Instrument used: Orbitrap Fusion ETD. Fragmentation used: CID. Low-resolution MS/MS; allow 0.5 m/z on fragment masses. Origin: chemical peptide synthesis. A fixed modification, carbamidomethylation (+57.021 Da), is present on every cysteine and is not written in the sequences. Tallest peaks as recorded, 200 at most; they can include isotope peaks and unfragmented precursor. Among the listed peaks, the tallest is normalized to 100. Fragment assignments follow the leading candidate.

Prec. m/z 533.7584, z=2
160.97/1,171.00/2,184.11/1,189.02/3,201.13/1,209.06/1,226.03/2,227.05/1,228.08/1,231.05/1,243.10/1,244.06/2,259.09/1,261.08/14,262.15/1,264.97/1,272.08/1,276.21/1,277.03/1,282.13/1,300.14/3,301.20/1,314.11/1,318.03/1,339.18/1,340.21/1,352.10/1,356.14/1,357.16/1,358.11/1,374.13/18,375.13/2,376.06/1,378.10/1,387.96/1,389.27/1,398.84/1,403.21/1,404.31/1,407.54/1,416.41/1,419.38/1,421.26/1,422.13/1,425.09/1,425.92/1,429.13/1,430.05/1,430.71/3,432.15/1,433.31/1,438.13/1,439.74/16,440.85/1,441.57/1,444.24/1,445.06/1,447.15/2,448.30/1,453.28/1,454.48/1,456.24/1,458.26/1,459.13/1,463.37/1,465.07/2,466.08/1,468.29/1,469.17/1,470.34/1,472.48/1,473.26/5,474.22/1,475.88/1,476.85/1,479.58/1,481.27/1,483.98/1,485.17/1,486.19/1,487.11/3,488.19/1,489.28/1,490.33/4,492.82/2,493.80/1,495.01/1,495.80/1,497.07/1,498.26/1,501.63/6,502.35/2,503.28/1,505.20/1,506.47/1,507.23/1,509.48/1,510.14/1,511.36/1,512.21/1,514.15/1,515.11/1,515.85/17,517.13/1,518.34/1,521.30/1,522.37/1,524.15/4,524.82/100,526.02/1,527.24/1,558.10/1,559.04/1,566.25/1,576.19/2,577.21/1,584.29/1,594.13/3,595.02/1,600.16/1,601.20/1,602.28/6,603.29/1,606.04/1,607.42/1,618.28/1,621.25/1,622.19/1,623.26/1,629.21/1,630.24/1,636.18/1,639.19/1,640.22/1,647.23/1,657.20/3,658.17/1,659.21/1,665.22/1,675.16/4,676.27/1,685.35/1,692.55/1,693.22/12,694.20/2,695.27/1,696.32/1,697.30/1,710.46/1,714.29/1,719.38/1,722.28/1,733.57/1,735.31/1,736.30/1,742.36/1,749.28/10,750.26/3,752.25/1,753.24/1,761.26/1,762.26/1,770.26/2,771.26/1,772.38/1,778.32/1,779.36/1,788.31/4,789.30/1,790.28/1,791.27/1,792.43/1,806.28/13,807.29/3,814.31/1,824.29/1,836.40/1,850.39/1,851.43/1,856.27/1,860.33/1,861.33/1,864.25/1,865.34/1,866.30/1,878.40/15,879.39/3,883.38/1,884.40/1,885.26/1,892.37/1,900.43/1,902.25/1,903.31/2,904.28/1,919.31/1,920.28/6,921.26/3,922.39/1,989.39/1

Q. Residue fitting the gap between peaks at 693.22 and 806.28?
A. The separation is 113.06, consistent with leucine or isoleucine (L/I) at residue mass 113.08.

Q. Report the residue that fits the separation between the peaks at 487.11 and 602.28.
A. Delta = 115.17; match: aspartate (D) (residue mass 115.03).

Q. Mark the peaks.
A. b2 at 189.02, y2 at 261.08, b3-H2O at 300.14, y3 at 374.13, y3 isotope at 375.13, y7-H2O 2+ at 430.71, y7 2+ at 439.74, y4 at 487.11, y4 isotope at 488.19, p-H2O 2+ at 524.82, y5 at 602.28, y5 isotope at 603.29, b6-H2O at 675.16, b6-H2O isotope at 676.27, b6 at 693.22, b6 isotope at 694.20, y6 at 749.28, y6 isotope at 750.26, b7-H2O at 788.31, b7-H2O isotope at 789.30, b7 at 806.28, b7 isotope at 807.29, y7 at 878.40, y7 isotope at 879.39, b8-NH3 at 903.31, b8-NH3 isotope at 904.28, b8 at 920.28, b8 isotope at 921.26

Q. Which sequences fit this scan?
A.
* TSEM[Oxidation]DLINK (very high)